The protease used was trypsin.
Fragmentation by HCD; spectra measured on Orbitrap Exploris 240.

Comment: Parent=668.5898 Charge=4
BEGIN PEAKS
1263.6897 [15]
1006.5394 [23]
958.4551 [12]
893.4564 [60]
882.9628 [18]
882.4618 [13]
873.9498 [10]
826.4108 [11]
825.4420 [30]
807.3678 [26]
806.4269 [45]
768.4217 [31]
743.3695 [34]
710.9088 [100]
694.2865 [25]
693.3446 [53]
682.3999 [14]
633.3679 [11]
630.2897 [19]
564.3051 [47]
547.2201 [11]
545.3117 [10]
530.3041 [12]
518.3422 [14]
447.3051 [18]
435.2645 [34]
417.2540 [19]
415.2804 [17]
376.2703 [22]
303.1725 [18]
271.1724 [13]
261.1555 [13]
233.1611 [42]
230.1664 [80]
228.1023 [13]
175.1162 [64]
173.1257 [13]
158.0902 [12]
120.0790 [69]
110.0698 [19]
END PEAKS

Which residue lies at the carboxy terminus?
R, arginine.

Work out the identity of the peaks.
175.12 y1 | 435.26 y3 | 564.31 y4 | 693.34 y5 | 806.43 y6 | 893.46 y7 | 1006.54 y8 | 682.40 y9++ | 710.91 y10++ | 768.42 y11++ | 825.44 y12++ | 882.46 y13++ | 261.16 b2 | 417.25 b3 | 545.31 b4 | 807.37 b6 | 158.09 y1-NH3 | 271.17 y2-NH3 | 873.95 y13-NH3++ | 743.37 b6-CH4SO | 958.46 b8-CH4SO | 233.16 a2 | 415.28 int. GK(+229.16) | 530.30 int. DGK(+229.16) | 547.22 int. RQM(+15.99)D | 120.08 imm. F | 230.17 cleaved tag | 882.96 y13++ 13C

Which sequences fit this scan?
IFRQM(+15.99)DTNNDGK(+229.16)LSLEEFIR (0.99)

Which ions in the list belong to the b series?
b2, b3, b4 and b6.

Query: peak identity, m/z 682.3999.
The signal at m/z 682.3999 is annotated y9++: the last 9 residues (KLSLEEFIR), charge 2+.

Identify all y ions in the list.
y1, y3, y4, y5, y6, y7, y8, y9, y10, y11, y12 and y13.